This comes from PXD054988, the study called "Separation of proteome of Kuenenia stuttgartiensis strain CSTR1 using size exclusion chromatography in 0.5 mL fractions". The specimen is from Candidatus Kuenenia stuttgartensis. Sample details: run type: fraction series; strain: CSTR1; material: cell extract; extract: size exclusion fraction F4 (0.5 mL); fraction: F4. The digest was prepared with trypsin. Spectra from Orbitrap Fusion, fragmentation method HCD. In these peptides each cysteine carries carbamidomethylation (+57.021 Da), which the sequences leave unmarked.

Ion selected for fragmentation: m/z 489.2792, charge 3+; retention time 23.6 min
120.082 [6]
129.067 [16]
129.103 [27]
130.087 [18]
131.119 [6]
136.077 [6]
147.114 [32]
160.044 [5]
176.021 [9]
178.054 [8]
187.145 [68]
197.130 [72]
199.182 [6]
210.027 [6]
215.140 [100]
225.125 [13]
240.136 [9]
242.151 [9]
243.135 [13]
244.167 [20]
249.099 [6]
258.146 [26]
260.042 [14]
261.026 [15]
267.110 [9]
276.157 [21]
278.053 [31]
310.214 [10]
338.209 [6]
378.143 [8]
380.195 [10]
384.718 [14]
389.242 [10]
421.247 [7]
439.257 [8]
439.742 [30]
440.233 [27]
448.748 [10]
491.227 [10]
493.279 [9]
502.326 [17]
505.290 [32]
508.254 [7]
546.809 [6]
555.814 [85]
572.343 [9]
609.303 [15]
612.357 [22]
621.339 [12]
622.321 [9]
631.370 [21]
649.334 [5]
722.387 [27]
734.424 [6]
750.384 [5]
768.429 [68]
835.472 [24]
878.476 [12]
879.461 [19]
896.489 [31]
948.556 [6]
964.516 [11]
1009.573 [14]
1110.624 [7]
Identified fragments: y1-18 = 129.103; y1-17 = 130.087; y1 = 147.114; a2 = 215.140; b2-18 = 225.125; int LQ = 242.151; b2 = 243.135; int HE-18 = 249.099; y2-18 = 258.146; int HE = 267.110; y2 = 276.157; b3-18 = 338.209; int HEL = 380.195; y6^2 = 384.718; y3 = 389.242; b4-18 = 439.257; y7-18^2 = 439.742; y7-17^2 = 440.233; y7^2 = 448.748; int HELI = 493.279; y4 = 502.326; y8^2 = 505.290; int LQHE = 508.254; y9-18^2 = 546.809; y9^2 = 555.814; y10^2 = 612.357; y5 = 631.370; y6 = 768.429; b7 = 835.472; y7-18 = 878.476; y7-17 = 879.461; y7 = 896.489; b8 = 964.516; y8 = 1009.573; y9 = 1110.624
Match: EIITLQHELIEK
Chance of being right: 0.99
Modifications: none | Backbone bonds with an ion: 10 of 11 | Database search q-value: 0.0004 | Protein's organism: Kuenenia stuttgartiensis | Measured neutral mass: 1464.816 Da | Order not shown by the fragments: E1-I2